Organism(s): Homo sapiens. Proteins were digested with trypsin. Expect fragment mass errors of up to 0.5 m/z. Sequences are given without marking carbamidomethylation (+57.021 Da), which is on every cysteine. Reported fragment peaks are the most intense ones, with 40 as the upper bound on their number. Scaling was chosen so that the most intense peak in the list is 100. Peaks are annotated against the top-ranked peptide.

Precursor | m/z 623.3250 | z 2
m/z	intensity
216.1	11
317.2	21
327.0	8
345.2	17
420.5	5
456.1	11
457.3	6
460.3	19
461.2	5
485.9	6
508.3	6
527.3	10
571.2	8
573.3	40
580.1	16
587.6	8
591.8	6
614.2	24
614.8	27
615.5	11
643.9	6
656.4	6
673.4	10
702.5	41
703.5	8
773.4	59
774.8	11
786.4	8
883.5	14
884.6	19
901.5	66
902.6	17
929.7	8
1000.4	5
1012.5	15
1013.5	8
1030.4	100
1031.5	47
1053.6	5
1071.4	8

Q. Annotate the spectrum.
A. 216.1 b2, 317.2 y3 or a3, 327.0 b3-H2O, 345.2 b3, 456.1 b4-NH3, 460.3 y4, 461.2 y4 isotope, 527.3 b5-NH3 or b10-H2O^2, 573.3 y5, 580.1 y10^2, 614.2 prec-H2O^2, 656.4 b6-NH3, 673.4 b6, 702.5 y6, 703.5 y6 isotope, 773.4 y7, 786.4 b7, 883.5 y8-H2O, 901.5 y8, 902.6 y8 isotope, 1000.4 b9, 1012.5 y9-H2O, 1030.4 y9, 1031.5 y9 isotope, 1053.6 b10-H2O, 1071.4 b10

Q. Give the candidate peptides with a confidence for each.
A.
- SKEQAELE[Methyl]AAR, probability 90%

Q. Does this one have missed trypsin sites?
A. 1 altogether: after K2.

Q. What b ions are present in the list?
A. b2, b3, b6, b7, b9 and b10.